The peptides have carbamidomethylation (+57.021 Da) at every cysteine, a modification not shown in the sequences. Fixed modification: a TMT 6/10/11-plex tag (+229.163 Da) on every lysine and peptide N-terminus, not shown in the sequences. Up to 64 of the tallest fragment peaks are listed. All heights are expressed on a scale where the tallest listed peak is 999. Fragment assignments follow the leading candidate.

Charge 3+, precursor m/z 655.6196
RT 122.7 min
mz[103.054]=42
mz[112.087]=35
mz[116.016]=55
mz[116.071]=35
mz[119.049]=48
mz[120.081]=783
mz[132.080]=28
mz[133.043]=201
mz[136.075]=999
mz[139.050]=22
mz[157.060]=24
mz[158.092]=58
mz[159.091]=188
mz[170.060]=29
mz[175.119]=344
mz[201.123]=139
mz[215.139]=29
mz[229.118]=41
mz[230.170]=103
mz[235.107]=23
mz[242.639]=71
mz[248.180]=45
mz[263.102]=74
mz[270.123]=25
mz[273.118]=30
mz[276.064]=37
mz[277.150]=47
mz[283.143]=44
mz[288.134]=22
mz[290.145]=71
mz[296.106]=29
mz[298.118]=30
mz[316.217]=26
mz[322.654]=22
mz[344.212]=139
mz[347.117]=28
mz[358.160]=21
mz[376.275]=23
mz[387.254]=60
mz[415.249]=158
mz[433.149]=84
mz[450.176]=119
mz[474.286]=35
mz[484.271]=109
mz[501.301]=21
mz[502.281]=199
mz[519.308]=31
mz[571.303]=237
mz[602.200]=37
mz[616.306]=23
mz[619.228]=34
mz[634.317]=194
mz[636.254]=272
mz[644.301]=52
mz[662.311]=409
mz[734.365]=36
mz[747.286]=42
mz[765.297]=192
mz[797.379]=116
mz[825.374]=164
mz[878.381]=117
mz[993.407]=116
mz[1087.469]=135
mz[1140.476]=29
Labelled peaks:
mz,ion
175.12,y1 +R
290.15,y2 +D
450.18,y3 +C
636.25,y4 +W
765.30,y5 +E
878.38,y6 +I
993.41,y7 +D
1140.48,y8 +F
344.21,b1 +N
415.25,b2 +A
502.28,b3 +S
662.31,b4 +C
825.37,b5 +Y
1087.47,b7 +FD
158.09,y1-NH3
273.12,y2-NH3
433.15,y3-NH3
619.23,y4-NH3
747.29,y5-H2O
484.27,b3-H2O
644.30,b4-H2O
316.22,a1
387.25,a2
474.29,a3
634.32,a4
797.38,a5
201.12,internal DI-CO
229.12,internal DI
235.11,internal FD-CO
263.10,internal FD
276.06,internal CD
347.12,internal WC
358.16,internal DIE
112.09,immonium R-NH3
120.08,immonium F
133.04,immonium C(cam)
136.08,immonium Y
159.09,immonium W
230.17,intact tag
Proposed sequence: NASCYFDIEWCDR 99%
Modifications: only the fixed ones; Calculated mass: 1963.8396 Da; Mass error: -1.3 ppm; Share of listed intensity explained: 85%; Bond coverage: 12 of 12; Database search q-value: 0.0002; Source protein: Fascin (Fscn1, Q61553); Species: Mus musculus; Neutral mass: 1963.837 Da; Residues the ladder does not order: none

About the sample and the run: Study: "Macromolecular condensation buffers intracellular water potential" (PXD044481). The biological material was derived from Mus musculus. The protein sample was treated with trypsin for digestion. Data were collected with HCD fragmentation on Q Exactive.